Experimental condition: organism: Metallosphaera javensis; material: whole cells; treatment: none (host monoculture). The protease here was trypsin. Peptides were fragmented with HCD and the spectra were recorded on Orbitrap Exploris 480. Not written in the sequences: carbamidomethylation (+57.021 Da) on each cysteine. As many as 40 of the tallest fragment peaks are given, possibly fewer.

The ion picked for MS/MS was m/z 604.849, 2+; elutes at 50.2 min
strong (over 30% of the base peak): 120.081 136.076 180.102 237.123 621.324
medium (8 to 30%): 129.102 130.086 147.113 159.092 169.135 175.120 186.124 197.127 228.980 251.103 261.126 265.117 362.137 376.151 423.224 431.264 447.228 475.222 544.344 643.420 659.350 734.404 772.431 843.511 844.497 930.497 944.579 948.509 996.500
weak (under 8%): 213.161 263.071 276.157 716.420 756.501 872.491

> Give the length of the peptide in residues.
Residues: 11.

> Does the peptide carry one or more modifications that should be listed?
Negative.

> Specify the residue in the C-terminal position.
That is lysine (K).

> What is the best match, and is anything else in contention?
TYTSIVLNAVK (prob. 99%)

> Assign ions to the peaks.
y1-H2O at 129.102; y1-NH3 at 130.086; immonium Y at 136.076; y1 at 147.113; a2 at 237.123; b2 at 265.117; y4 at 431.264; y5 at 544.344; y6 at 643.420; y7 at 756.501; y9 at 944.579